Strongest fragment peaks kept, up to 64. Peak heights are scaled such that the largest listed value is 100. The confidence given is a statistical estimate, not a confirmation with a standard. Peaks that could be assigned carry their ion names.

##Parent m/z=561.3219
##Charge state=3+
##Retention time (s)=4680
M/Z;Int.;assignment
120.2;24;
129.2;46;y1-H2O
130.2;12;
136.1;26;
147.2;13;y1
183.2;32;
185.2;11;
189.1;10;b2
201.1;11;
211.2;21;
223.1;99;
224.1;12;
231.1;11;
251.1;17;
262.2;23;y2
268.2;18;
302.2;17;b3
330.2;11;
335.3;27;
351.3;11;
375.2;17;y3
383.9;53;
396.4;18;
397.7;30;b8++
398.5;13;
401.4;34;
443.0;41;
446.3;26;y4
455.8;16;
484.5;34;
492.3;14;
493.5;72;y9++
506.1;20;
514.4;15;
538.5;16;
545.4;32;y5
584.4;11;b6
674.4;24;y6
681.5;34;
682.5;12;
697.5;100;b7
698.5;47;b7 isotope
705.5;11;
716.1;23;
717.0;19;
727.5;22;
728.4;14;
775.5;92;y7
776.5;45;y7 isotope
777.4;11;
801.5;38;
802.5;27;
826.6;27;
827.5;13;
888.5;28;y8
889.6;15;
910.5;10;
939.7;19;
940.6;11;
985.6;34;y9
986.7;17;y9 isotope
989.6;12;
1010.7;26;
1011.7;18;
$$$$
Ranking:
1. MGLKPGIPLTEVAIDK, 0.99
Mods: none
Chemical formula: C76H132N18O22S
Error: -2.7 ppm
Matched intensity: 41%
Bonds covered: 12 of 15
Measured neutral mass: 1680.944 Da
Peptide ends: one end was not made by the enzyme
Order taken from the database: M1-G2, K4-G6

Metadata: The digestion used trypsin. Instrument used: Orbitrap Fusion. Fragmentation used: HCD. Fragments were measured at unit resolution, so match them within 0.5 m/z.